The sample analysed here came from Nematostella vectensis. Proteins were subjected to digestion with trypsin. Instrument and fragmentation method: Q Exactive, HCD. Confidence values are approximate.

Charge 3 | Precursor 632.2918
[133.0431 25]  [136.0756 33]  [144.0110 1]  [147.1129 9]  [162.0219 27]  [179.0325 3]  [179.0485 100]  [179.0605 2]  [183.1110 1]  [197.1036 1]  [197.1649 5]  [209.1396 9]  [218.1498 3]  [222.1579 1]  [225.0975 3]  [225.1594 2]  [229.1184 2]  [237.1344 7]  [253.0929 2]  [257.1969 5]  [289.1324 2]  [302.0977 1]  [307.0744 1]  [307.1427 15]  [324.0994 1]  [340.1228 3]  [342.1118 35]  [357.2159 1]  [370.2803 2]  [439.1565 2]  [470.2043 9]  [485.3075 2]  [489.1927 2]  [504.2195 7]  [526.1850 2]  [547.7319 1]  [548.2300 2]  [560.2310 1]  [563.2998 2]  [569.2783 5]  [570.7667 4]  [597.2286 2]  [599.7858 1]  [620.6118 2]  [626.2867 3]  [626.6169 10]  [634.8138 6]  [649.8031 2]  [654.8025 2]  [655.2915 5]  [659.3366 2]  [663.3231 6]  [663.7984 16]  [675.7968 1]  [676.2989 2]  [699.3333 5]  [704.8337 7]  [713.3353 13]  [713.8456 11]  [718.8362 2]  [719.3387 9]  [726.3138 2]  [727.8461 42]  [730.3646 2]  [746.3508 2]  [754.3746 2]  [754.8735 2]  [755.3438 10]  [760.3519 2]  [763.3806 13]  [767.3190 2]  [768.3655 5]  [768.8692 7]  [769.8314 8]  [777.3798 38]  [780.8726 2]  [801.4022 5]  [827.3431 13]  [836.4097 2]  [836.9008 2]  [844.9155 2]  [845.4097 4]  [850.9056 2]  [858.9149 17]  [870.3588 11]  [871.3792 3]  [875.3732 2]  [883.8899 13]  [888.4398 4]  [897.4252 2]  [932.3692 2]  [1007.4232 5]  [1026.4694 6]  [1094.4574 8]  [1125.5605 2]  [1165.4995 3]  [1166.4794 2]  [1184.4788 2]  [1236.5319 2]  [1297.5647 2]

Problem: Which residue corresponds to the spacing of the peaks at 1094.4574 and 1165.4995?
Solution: A difference of 71.0421 is observed; it matches alanine (A), residue mass 71.0371.

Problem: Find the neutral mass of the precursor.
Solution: Evaluating 3 × (m/z − 1.00728) gives 1893.854 Da.

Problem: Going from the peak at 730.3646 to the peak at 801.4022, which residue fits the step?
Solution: The residue mass of alanine (A) is 71.0371, which matches the gap of 71.0376.

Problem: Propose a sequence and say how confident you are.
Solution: KLDSTNAASHDGEVYC[Carbamidomethyl]K - near certain

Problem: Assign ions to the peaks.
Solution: [(147.1129, "y1"), (307.1427, "y2"), (470.2043, "y3"), (569.2783, "y4"), (755.3438, "y6"), (870.3588, "y7"), (1007.4232, "y8"), (504.2195, "y8++"), (1094.4574, "y9"), (547.7319, "y9++"), (1165.4995, "y10"), (1236.5319, "y11"), (675.7968, "y12++"), (726.3138, "y13++"), (769.8314, "y14++"), (827.3431, "y15++"), (883.8899, "y16++"), (357.2159, "b3"), (659.3366, "b6"), (730.3646, "b7"), (801.4022, "b8"), (888.4398, "b9"), (570.7667, "b11++"), (663.7984, "b13++"), (713.3353, "b14++"), (289.1324, "y2-H2O"), (875.3732, "y16-NH3++"), (225.1594, "b2-NH3"), (654.8025, "b13-H2O++"), (655.2915, "b13-NH3++"), (626.2867, "p-H2O+++"), (626.6169, "p-NH3+++"), (302.0977, "int. DGE"), (340.1228, "int. SHD"), (439.1565, "int. HDGE"), (133.0431, "imm. C(cam)"), (136.0756, "imm. Y"), (548.2300, "y9++ 13C"), (676.2989, "y12++ 13C")]